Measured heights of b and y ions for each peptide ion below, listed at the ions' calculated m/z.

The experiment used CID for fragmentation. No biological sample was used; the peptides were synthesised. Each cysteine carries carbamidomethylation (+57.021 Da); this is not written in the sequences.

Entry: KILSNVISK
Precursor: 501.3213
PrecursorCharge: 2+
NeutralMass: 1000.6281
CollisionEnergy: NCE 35
"peak_mz","Intensity","label"
"147.113","3.5","y1+"
"234.145","24.1","y2+"
"242.186","10.5","b2+"
"324.190","0.7","y6++"
"328.211","0.9","b6++"
"347.229","6.6","y3+"
"355.270","8.1","b3+"
"380.732","1.9","y7++"
"428.269","8.5","b8++"
"437.274","4.7","y8++"
"442.302","3.4","b4+"
"446.297","6.6","y4+"
"556.345","2.4","b5+"
"560.340","5.4","y5+"
"647.372","26.0","y6+"
"655.414","9.4","b6+"
"760.456","100.0","y7+"
"768.498","24.9","b7+"
"855.530","17.3","b8+"
"873.540","71.1","y8+"
//

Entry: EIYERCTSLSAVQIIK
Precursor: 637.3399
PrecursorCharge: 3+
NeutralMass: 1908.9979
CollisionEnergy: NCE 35
"peak_mz","Intensity","label"
"187.144","0.2","y3++"
"243.134","5.7","b2+"
"251.173","1.1","y4++"
"260.197","7.0","y2+"
"336.226","1.4","y6++"
"346.174","3.1","b5++"
"373.281","5.7","y3+"
"379.742","12.5","y7++"
"406.197","0.9","b3+"
"426.189","0.8","b6++"
"436.284","15.0","y8++"
"476.713","6.5","b7++"
"479.800","4.8","y9++"
"501.340","22.4","y4+"
"520.229","23.4","b8++"
"530.324","6.6","y10++"
"576.771","34.6","b9++"
"600.408","67.2","y5+"
"610.339","8.3","y11++"
"620.287","40.2","b10++"
"655.806","13.5","b11++"
"671.445","40.6","y6+"
"688.390","16.5","y12++"
"691.341","3.8","b5+"
"705.340","6.7","b12++"
"752.911","11.5","y13++"
"758.477","100.0","y7+"
"769.369","9.3","b13++"
"825.911","29.7","b14++"
"834.443","72.7","y14++"
"851.372","1.1","b6+"
"871.561","29.4","y8+"
"882.453","30.0","b15++"
"890.985","6.1","y15++"
"952.419","3.9","b7+"
"958.593","9.6","y9+"
"1039.451","3.4","b8+"
"1059.641","5.8","y10+"
"1152.535","2.7","b9+"
"1239.567","0.5","b10+"
"1310.604","0.3","b11+"
"1409.673","0.6","b12+"
//

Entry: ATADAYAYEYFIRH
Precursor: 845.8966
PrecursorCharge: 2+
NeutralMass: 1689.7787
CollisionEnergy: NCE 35
"peak_mz","Intensity","label"
"244.129","0.4","b3+"
"312.178","15.7","y2+"
"359.156","4.9","b4+"
"425.262","12.6","y3+"
"430.193","6.1","b5+"
"514.253","1.2","y7++"
"572.330","34.0","y4+"
"593.257","8.7","b6+"
"631.304","9.0","y9++"
"664.294","9.4","b7+"
"666.822","35.1","y10++"
"724.336","15.9","y11++"
"735.394","59.1","y5+"
"759.854","24.4","y12++"
"768.362","7.1","b13++"
"810.378","6.8","y13++"
"827.357","9.1","b8+"
"864.436","48.8","y6+"
"956.400","9.4","b9+"
"1027.500","97.3","y7+"
"1098.537","100.0","y8+"
"1119.463","6.2","b10+"
"1261.600","49.0","y9+"
"1266.531","7.2","b11+"
"1332.637","10.9","y10+"
"1379.615","5.3","b12+"
"1447.664","3.6","y11+"
"1518.701","4.5","y12+"
"1535.717","44.9","b13+"
"1619.749","0.2","y13+"
//

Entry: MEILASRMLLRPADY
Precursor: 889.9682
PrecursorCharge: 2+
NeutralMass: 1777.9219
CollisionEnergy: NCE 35
"peak_mz","Intensity","label"
"261.090","0.6","b2+"
"297.108","0.4","y2+"
"368.145","0.1","y3+"
"374.174","1.4","b3+"
"401.218","0.1","b7++"
"424.237","0.2","y7++"
"465.198","2.1","y4+"
"487.258","0.3","b4+"
"523.280","0.1","b9++"
"558.296","0.4","b5+"
"567.808","0.3","y9++"
"611.324","0.4","y10++"
"621.299","2.4","y5+"
"645.328","0.2","b6+"
"646.843","0.5","y11++"
"657.873","7.0","b11++"
"703.385","0.4","y12++"
"706.399","0.4","b12++"
"734.383","1.9","y6+"
"741.918","3.3","b13++"
"759.927","16.3","y13++"
"799.431","100.0","b14++"
"801.429","3.8","b7+"
"824.448","0.2","y14++"
"847.467","1.7","y7+"
"932.469","0.9","b8+"
"978.508","2.3","y8+"
"1045.553","1.7","b9+"
"1134.609","0.1","y9+"
"1158.637","2.9","b10+"
"1221.641","0.1","y10+"
"1292.678","0.1","y11+"
"1314.738","0.6","b11+"
"1405.762","0.1","y12+"
"1411.791","0.1","b12+"
"1482.828","0.1","b13+"
"1597.855","0.1","b14+"
//

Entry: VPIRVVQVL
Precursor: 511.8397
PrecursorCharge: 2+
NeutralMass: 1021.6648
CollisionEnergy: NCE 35
"peak_mz","Intensity","label"
"197.128","2.5","b2+"
"231.170","18.6","y2+"
"283.195","0.2","b5++"
"310.213","3.4","b3+"
"332.729","0.7","b6++"
"357.237","0.1","y6++"
"359.229","10.0","y3+"
"396.758","84.7","b7++"
"446.292","100.0","b8++"
"458.297","2.2","y4+"
"462.305","30.9","y8++"
"466.314","5.2","b4+"
"557.366","0.8","y5+"
"565.382","8.2","b5+"
"664.450","29.8","b6+"
"713.467","3.4","y6+"
"792.509","63.5","b7+"
"826.551","5.8","y7+"
"891.577","13.1","b8+"
"923.604","2.2","y8+"
//

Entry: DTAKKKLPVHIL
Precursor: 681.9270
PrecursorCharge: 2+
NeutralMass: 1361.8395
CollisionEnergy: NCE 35
"peak_mz","Intensity","label"
"217.082","0.3","b2+"
"245.186","2.3","y2+"
"288.119","0.6","b3+"
"346.229","0.8","y6++"
"382.245","2.8","y3+"
"393.248","0.2","b7++"
"410.276","0.3","y7++"
"416.214","1.4","b4+"
"474.324","1.7","y8++"
"481.313","2.5","y4+"
"491.308","0.9","b9++"
"538.371","2.5","y9++"
"544.309","4.3","b5+"
"559.838","17.6","b10++"
"573.890","4.0","y10++"
"578.366","6.5","y5+"
"616.380","100.0","b11++"
"672.404","52.2","b6+"
"691.450","1.5","y6+"
"785.488","6.3","b7+"
"819.545","5.0","y7+"
"882.541","8.2","b8+"
"947.640","6.4","y8+"
"981.609","3.0","b9+"
"1075.735","0.6","y9+"
"1118.668","26.7","b10+"
"1146.772","0.4","y10+"
"1231.752","0.5","b11+"
"1247.820","0.1","y11+"
//

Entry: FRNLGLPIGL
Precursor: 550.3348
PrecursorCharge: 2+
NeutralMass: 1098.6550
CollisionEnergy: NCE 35
"peak_mz","Intensity","label"
"189.123","4.4","y2+"
"294.666","0.1","b5++"
"302.207","0.9","y3+"
"304.177","0.7","b2+"
"351.208","0.5","b6++"
"399.260","95.4","y4+"
"399.735","95.4","b7++"
"418.220","0.7","b3+"
"456.277","13.0","b8++"
"476.801","0.5","y9++"
"484.787","21.5","b9++"
"512.344","3.9","y5+"
"531.304","5.2","b4+"
"569.366","1.8","y6+"
"588.325","3.9","b5+"
"682.450","0.6","y7+"
"701.409","100.0","b6+"
"796.493","0.9","y8+"
"798.462","1.9","b7+"
"911.546","15.7","b8+"
"952.594","0.1","y9+"
"968.568","2.2","b9+"
//

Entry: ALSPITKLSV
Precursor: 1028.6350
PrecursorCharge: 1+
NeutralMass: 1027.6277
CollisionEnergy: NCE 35
"peak_mz","Intensity","label"
"318.202","0.2","y3+"
"369.213","1.0","b4+"
"446.297","4.9","y4+"
"482.297","4.2","b5+"
"547.345","11.7","y5+"
"583.345","9.6","b6+"
"660.429","0.6","y6+"
"711.440","16.5","b7+"
"757.482","20.9","y7+"
"824.524","100.0","b8+"
"844.514","8.2","y8+"
"911.556","78.0","b9+"
"957.598","0.5","y9+"
//

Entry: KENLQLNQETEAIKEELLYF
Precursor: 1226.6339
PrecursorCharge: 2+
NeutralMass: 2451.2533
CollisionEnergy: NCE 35
"peak_mz","Intensity","label"
"372.188","1.5","b3+"
"442.234","0.9","y3+"
"485.272","3.7","b4+"
"555.318","1.8","y4+"
"613.330","23.3","b5+"
"664.328","1.3","b11++"
"678.358","0.3","y11++"
"684.360","2.7","y5+"
"699.847","1.2","b12++"
"726.414","13.7","b6+"
"756.389","1.5","b13++"
"813.403","2.1","y6+"
"820.436","1.6","b14++"
"840.457","6.7","b7+"
"863.930","0.8","y14++"
"884.957","5.6","b15++"
"920.472","1.1","y15++"
"941.498","23.0","y7+"
"949.479","11.3","b16++"
"968.516","7.8","b8+"
"984.502","1.5","y16++"
"1006.021","15.9","b17++"
"1054.582","9.2","y8+"
"1062.563","38.2","b18++"
"1097.559","13.2","b9+"
"1125.619","8.4","y9+"
"1144.094","100.0","b19++"
"1162.586","11.4","y19++"
"1198.606","9.0","b10+"
"1254.662","3.7","y10+"
"1327.649","15.7","b11+"
"1355.709","5.5","y11+"
"1398.686","20.9","b12+"
"1484.752","3.8","y12+"
"1511.770","59.0","b13+"
"1612.810","2.8","y13+"
"1639.865","10.0","b14+"
"1726.853","5.5","y14+"
"1768.908","3.4","b15+"
"1839.938","5.7","y15+"
"1897.950","2.4","b16+"
"1967.996","2.3","y16+"
//

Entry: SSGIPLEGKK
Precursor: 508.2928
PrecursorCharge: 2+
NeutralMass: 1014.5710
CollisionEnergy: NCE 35
"peak_mz","Intensity","label"
"147.113","0.5","y1+"
"175.071","1.6","b2+"
"232.093","8.7","b3+"
"275.208","0.2","y2+"
"332.229","2.1","y3+"
"336.208","4.0","y6++"
"345.177","13.4","b4+"
"392.750","0.8","y7++"
"421.261","11.8","y8++"
"435.240","0.3","b9++"
"442.230","0.8","b5+"
"461.272","1.6","y4+"
"464.777","3.6","y9++"
"555.314","0.4","b6+"
"574.356","1.2","y5+"
"671.409","100.0","y6+"
"684.356","1.4","b7+"
"741.378","0.3","b8+"
"784.493","1.4","y7+"
"841.514","7.2","y8+"
"869.473","2.0","b9+"
"928.546","0.2","y9+"
//

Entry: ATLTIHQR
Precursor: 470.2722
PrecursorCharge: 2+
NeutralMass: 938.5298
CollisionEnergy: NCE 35
"peak_mz","Intensity","label"
"173.092","7.8","b2+"
"175.119","11.7","y1+"
"277.164","7.7","y4++"
"286.176","3.9","b3+"
"303.178","36.2","y2+"
"319.187","3.7","b6++"
"327.688","18.5","y5++"
"383.216","4.0","b7++"
"384.230","98.9","y6++"
"387.224","17.8","b4+"
"434.754","25.1","y7++"
"440.236","100.0","y3+"
"500.308","3.5","b5+"
"553.320","52.6","y4+"
"637.367","21.7","b6+"
"654.368","80.6","y5+"
"765.425","13.6","b7+"
"767.452","28.9","y6+"
"868.500","0.4","y7+"
//

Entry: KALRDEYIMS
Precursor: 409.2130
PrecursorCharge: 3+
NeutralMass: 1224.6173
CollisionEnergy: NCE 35
"peak_mz","Intensity","label"
"157.115","0.3","b3++"
"200.139","0.1","b2+"
"235.166","0.3","b4++"
"237.090","2.5","y2+"
"292.679","0.4","b5++"
"313.223","0.1","b3+"
"350.174","0.3","y3+"
"357.201","0.2","b6++"
"438.732","0.8","b7++"
"457.208","0.1","y7++"
"469.325","0.4","b4+"
"495.274","24.6","b8++"
"513.750","0.2","y8++"
"549.268","1.0","y9++"
"560.795","100.0","b9++"
"642.280","0.1","y5+"
"713.394","0.2","b6+"
"757.307","0.1","y6+"
"876.457","0.1","b7+"
"989.541","0.1","b8+"
//